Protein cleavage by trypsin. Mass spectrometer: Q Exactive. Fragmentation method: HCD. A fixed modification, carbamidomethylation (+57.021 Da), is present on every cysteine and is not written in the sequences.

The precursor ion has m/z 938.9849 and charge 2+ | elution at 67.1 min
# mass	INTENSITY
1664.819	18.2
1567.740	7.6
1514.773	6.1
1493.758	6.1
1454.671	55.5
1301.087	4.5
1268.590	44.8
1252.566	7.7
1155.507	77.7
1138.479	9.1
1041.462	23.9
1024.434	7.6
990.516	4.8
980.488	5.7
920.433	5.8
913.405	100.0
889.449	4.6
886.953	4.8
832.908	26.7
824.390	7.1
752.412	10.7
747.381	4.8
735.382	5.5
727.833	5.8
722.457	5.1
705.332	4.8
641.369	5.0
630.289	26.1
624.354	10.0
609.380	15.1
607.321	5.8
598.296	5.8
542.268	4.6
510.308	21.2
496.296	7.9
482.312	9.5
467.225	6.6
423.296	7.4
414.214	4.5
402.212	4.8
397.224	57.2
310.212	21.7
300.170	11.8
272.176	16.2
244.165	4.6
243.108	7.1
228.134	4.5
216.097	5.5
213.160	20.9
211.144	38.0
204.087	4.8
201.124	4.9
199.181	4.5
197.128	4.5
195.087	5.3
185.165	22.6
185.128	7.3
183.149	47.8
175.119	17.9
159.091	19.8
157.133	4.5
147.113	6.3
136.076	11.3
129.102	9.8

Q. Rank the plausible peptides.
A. VLPIWINQPADYYER 99%

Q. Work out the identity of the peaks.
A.
913.41	y7
1155.51	y9
397.22	internal PIW
1454.67	y11
183.15	internal LP-28
1268.59	y10
211.14	internal LP
832.91	y13^2+
630.29	y4
1041.46	y8
185.17	a2
310.21	b3
510.31	internal LPIW
213.16	b2
159.09	imm(W)
1664.82	y13
175.12	y1
272.18	internal IW-28
609.38	b5
300.17	internal IW
136.08	imm(Y)
752.41	internal PIWINQ
624.35	internal PIWIN
1138.48	y9-17
1024.43	y8-17
1567.74	y12
423.30	b4
824.39	y13-17^2+
243.11	internal NQ
467.23	y3
727.83	y11^2+
722.46	b6
889.45	y14^2+
414.21	internal WIN
228.13	internal IN

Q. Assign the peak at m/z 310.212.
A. m/z 310.212 is b3: the first 3 residues (VLP), charge 1+.

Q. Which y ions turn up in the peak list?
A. y1, y3, y4, y7, y8, y9, y10, y11, y12, y13 and y14.